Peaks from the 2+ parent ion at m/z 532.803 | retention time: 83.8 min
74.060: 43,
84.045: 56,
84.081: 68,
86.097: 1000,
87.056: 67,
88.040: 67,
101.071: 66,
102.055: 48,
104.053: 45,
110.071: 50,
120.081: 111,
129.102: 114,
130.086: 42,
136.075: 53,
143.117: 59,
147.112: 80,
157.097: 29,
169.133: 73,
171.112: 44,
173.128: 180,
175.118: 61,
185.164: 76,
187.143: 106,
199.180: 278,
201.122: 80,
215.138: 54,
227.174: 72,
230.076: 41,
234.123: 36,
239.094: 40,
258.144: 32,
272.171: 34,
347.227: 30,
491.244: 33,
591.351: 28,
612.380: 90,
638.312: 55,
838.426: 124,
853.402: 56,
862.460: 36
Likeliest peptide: IISIFSGAEK, good, 90%
PTMs: none
Calculated monoisotopic mass: 1063.5914 Da
Cleavages seen: 4 of 9
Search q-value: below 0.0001
Source protein: non-specific serine/threonine protein kinase (pak2b, A0A671UU72)
Position in protein: 54-63
Organism: Sparus aurata
Residues whose order the peaks leave open: S3-I4, S6-E9
Fragment matches: Imm-E-H2O = 84.045; Imm-K-NH3 = 84.081; Imm-L/I = 86.097; Imm-E = 102.055; Imm-F = 120.081; y1-H2O = 129.102; y1-NH3 = 130.086; y1 = 147.112; int. IS-CO = 173.128; a2 = 199.180; int. IS = 201.122; b2 = 227.174; y2-H2O = 258.144; y5 = 491.244; y6 = 638.312; y8 = 838.426

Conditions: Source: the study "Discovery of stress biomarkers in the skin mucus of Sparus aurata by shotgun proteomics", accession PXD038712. Taxon: Sparus aurata. The sample: material: skin mucus; treatment: hypoxia. The sample was digested using trypsin. Source instrument: Q Exactive.